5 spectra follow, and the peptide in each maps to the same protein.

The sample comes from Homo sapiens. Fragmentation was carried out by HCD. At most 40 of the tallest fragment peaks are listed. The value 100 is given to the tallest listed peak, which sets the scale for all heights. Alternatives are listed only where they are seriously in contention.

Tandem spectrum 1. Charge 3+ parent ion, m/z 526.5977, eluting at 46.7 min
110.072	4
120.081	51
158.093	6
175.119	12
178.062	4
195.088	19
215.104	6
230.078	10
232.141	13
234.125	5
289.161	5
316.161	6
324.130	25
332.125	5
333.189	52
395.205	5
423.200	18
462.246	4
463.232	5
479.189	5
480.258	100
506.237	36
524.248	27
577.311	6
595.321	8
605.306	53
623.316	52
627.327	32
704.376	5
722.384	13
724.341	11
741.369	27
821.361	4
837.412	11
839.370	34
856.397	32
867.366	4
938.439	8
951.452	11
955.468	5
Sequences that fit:
1. GHEVTVVDNFFTGR, 0.99
Matched peaks: H immonium 110.072, F immonium 120.081, y1-NH3 158.093, y1 175.119, b2 195.088, int. VD 215.104, int. DN 230.078, y2 232.141, y3-NH3 316.161, b3 324.130, y3 333.189, a4 395.205, b4 423.200, y4-H2O 462.246, y4-NH3 463.232, y4 480.258, b5-H2O 506.237, b5 524.248, a6 595.321, b6-H2O 605.306, b6 623.316, y5 627.327, b7-H2O 704.376, b7 722.384, y6-NH3 724.341, y6 741.369, b8 837.412, y7-NH3 839.370, y7 856.397, y8-NH3 938.439, b9 951.452, y8 955.468

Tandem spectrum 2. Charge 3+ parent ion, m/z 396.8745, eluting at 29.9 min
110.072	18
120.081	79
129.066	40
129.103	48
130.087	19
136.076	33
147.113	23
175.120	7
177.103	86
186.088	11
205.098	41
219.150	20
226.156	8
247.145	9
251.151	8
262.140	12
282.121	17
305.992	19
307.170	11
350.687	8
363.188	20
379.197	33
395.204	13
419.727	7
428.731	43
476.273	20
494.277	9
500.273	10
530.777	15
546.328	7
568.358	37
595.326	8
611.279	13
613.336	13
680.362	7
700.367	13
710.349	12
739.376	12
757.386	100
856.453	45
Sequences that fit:
1. GAGFVGSHLTDK, 0.99
Matched peaks: H immonium 110.072, F immonium 120.081, b2 129.066, y1-H2O 129.103, y1-NH3 130.087, y1 147.113, int. GF-CO 177.103, b3 186.088, int. GF 205.098, int. FV-CO 219.150, int. FV 247.145, int. HL 251.151, y2 262.140, int. GSH 282.121, y5²⁺ 307.170, y6²⁺ 350.687, y3 363.188, y7²⁺ 379.197, int. GSHL 395.204, y8-H2O²⁺ 419.727, y8²⁺ 428.731, y4 476.273, y10²⁺ 530.777, y5-H2O 595.326, y5 613.336, y6 700.367, y7-H2O 739.376, y7 757.386, y8 856.453

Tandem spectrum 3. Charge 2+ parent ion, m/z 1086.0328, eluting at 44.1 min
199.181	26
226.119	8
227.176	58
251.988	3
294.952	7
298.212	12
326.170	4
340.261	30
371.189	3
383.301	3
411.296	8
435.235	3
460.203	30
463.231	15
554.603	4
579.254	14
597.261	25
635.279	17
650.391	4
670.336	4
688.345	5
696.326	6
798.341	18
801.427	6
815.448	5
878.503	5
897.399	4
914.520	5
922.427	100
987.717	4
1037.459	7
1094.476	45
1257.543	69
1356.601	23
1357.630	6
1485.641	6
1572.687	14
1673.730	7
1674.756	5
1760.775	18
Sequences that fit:
1. LLLASTSEVYGDPEVHPQSE, 0.99
Matched peaks: a2 199.181, int. PQ 226.119, b2 227.176, int. LLA 298.212, int. PEV 326.170, b3 340.261, a4 383.301, b4 411.296, y4 460.203, int. PEVH 463.231, y5-H2O 579.254, y5 597.261, int. PEVHPQ 688.345, y6 696.326, b8 815.448, b9 914.520, y8 922.427, y9 1037.459, y10 1094.476, y11 1257.543, y12 1356.601, y13 1485.641, y14 1572.687, y15 1673.730, y16 1760.775

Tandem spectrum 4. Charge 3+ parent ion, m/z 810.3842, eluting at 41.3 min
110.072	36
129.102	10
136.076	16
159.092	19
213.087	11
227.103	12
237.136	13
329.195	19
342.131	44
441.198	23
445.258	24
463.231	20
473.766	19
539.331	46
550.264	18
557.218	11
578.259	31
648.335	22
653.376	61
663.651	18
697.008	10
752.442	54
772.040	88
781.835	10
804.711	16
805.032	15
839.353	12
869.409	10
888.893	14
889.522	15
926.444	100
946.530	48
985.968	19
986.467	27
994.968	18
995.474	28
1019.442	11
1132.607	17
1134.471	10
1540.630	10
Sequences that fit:
1. DPEVHPQSEDYWGHVNPIGPR, 0.99
Matched peaks: H immonium 110.072, Y immonium 136.076, W immonium 159.092, b2 213.087, int. PE 227.103, int. VH 237.136, y3 329.195, b3 342.131, b4 441.198, y8²⁺ 445.258, int. PEVH 463.231, y9²⁺ 473.766, y5 539.331, a5 550.264, int. PQSED 557.218, b5 578.259, y11²⁺ 648.335, y6 653.376, y7 752.442, y20³⁺ 772.040, precursor-NH3³⁺ 804.711, b14²⁺ 839.353, y15-NH3²⁺ 869.409, b15²⁺ 888.893, y16²⁺ 926.444, y9 946.530, y17-H2O²⁺ 985.968, y17-NH3²⁺ 986.467, y17²⁺ 994.968, y17²⁺ iso1 995.474, b9 1019.442, y10 1132.607, b10 1134.471, b13 1540.630

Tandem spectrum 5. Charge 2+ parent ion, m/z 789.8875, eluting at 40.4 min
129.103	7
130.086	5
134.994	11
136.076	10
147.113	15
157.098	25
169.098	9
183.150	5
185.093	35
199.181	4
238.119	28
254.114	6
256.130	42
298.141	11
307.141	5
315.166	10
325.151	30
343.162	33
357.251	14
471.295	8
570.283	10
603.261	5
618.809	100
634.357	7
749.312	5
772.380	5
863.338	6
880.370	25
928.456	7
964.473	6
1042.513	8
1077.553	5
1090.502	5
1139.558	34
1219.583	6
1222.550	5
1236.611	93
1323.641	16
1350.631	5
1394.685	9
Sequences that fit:
1. SPASPPNYMYNPIK, 0.99
Matched peaks: y1-H2O 129.103, y1-NH3 130.086, Y immonium 136.076, y1 147.113, a2 157.098, int. PA 169.098, b2 185.093, b3-H2O 238.119, b3 256.130, a4 315.166, b4-H2O 325.151, b4 343.162, y3 357.251, y4 471.295, y9²⁺ 570.283, int. PPNYM 603.261, y10²⁺ 618.809, y5 634.357, y7 928.456, y8 1042.513, y9 1139.558, y10-NH3 1219.583, y10 1236.611, y11 1323.641, y12 1394.685

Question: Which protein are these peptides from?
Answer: UDP-glucuronic acid decarboxylase 1 (UXS1, Q8NBZ7).

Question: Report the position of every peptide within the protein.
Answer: GAGFVGSHLTDK (96-107), GHEVTVVDNFFTGR (112-125), SPASPPNYMYNPIK (161-174), LLLASTSEVYGDPEVHPQSE (197-216), DPEVHPQSEDYWGHVNPIGPR (208-228).

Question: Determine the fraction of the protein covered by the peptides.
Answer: Residues covered: 72; residues in the protein: 420; coverage: 17%.